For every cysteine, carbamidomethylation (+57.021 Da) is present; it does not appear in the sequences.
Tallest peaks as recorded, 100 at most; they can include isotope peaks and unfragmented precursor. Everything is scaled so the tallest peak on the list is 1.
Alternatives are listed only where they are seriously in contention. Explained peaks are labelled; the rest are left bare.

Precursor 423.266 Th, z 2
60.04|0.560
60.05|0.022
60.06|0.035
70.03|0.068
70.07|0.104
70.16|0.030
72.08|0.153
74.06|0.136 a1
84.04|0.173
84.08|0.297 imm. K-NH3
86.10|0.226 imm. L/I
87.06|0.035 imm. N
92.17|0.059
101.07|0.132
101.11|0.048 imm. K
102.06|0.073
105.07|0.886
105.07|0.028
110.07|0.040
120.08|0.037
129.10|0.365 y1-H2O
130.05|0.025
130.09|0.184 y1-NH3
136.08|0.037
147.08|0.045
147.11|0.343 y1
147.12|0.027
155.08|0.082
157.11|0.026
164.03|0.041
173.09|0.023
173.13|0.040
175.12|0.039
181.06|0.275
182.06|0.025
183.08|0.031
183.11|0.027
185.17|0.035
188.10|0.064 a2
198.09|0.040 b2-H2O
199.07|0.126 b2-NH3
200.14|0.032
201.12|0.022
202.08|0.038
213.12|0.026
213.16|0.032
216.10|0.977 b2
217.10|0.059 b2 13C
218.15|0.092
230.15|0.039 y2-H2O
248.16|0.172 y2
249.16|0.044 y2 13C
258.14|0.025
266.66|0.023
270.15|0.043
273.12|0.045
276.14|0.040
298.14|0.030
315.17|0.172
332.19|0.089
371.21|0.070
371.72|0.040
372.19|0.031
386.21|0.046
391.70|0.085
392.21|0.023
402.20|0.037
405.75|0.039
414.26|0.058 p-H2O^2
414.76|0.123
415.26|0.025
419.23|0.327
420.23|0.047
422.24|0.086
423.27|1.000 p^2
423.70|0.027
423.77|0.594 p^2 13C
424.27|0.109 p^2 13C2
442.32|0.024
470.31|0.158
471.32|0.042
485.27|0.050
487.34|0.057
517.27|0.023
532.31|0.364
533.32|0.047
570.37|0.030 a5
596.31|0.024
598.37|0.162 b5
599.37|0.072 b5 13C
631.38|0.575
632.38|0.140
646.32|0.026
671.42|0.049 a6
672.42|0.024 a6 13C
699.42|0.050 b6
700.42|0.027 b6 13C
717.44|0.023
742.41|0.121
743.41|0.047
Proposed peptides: {"TNRLITK": 0.98}
Modifications: none; Bonds covered: 3 of 6; Precursor neutral mass: 844.517 Da; Stretches of unproven order: T1-N2, R3-I5

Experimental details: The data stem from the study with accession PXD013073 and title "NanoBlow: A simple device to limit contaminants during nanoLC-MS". Organism of origin: Mus musculus. Experimental condition: material: brain tryptic digest; dose: 100 ng peptide injected. Protein digestion was performed with trypsin. The mass spectrometer used was Q Exactive, with HCD as the fragmentation method.